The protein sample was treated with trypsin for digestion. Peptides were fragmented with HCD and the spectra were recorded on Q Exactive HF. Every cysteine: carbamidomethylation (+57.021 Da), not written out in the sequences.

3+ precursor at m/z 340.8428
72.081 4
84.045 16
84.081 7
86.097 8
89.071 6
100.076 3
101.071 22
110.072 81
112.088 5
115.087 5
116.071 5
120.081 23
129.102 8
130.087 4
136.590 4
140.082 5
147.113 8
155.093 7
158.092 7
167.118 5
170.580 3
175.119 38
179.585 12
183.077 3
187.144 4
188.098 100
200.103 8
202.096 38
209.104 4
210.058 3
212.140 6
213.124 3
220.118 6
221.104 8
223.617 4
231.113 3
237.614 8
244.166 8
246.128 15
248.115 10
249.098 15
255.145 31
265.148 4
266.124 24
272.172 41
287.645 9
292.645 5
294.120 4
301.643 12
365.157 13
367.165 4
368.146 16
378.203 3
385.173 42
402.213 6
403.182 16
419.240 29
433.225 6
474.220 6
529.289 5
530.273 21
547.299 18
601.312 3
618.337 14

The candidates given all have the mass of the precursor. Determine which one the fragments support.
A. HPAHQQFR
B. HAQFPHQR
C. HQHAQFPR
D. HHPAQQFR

C - HQHAQFPR.

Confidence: secure
Peak labels:
175.119: y1
272.172: y2
136.590: y2++
419.240: y3
547.299: y4
618.337: y5
378.203: y6++
266.124: b2
403.182: b3
202.096: b3++
474.220: b4
237.614: b4++
301.643: b5++
158.092: y1-NH3
255.145: y2-NH3
402.213: y3-NH3
529.289: y4-H2O
530.273: y4-NH3
601.312: y5-NH3
248.115: b2-H2O
249.098: b2-NH3
385.173: b3-H2O
200.103: int AQ
209.104: int HA
84.045: imm Q-NH3
101.071: imm Q
110.072: imm H
112.088: imm R-NH3
120.081: imm F